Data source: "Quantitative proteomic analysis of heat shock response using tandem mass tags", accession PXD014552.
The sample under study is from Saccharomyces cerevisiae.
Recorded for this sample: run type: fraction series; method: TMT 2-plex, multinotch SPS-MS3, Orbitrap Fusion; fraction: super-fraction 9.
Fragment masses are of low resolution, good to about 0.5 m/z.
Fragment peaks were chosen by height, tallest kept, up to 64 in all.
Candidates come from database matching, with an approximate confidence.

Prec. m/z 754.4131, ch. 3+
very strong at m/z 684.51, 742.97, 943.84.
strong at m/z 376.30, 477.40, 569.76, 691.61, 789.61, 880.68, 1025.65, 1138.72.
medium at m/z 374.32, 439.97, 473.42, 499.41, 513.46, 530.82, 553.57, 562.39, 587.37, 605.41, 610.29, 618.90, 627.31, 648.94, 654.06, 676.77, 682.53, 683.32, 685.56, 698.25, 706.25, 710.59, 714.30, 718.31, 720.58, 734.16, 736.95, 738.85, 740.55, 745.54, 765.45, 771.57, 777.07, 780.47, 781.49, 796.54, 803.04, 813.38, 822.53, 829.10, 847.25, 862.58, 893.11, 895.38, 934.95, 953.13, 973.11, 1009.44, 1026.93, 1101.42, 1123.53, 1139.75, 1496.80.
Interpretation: [+229.1629]-LLIDPPFLNEDC[+57.0215]QTK[+229.1629]
Estimated probability: 99%
Intensity explained: 61% | Bonds covered: 11 of 14 | From protein: Protein-lysine N-methyltransferase EFM5 (EFM5, P53200)
Annotated peaks:
376.30 → y1
477.40 → y2
605.41 → y3
765.45 → y4
1009.44 → y6
1123.53 → y7
562.39 → y7^2
618.90 → y8^2
789.61 → y11^2
847.25 → y12^2
684.51 → b4
439.97 → b6^2
1025.65 → b7
513.46 → b7^2
1138.72 → b8
569.76 → b8^2
627.31 → b9^2
691.61 → b10^2
1496.80 → b11
829.10 → b12^2
893.11 → b13^2
943.84 → b14^2
587.37 → y3-18
780.47 → y11-18^2
682.53 → b10-18^2
610.29 → y8-17^2 or y8-18^2
685.56 → b4 isotope
1139.75 → b8 isotope